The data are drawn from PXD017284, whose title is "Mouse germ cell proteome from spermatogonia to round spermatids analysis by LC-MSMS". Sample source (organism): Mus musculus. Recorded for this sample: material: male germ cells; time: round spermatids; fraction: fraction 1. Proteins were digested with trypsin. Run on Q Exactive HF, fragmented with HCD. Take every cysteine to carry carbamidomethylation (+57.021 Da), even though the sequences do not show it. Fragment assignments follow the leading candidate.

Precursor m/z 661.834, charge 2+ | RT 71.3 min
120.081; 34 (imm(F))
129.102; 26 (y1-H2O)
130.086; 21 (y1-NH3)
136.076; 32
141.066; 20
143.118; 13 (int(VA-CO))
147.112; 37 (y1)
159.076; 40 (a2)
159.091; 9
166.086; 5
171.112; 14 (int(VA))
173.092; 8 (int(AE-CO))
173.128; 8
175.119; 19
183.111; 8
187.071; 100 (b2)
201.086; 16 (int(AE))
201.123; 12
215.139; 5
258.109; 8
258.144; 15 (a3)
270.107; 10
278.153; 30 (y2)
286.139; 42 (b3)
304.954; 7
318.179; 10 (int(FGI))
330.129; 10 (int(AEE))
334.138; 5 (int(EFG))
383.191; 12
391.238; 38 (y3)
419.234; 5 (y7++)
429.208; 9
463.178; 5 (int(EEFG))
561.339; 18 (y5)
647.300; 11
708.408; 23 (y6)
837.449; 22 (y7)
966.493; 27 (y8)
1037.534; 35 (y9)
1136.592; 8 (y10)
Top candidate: GEVAEEFGIIMK, almost certain
Modifications: none; Elemental formula: C59H95N13O19S; Matched intensity: 77%; Cleavages seen: 9 of 11; Species: Mus musculus; Precursor neutral mass: 1321.653 Da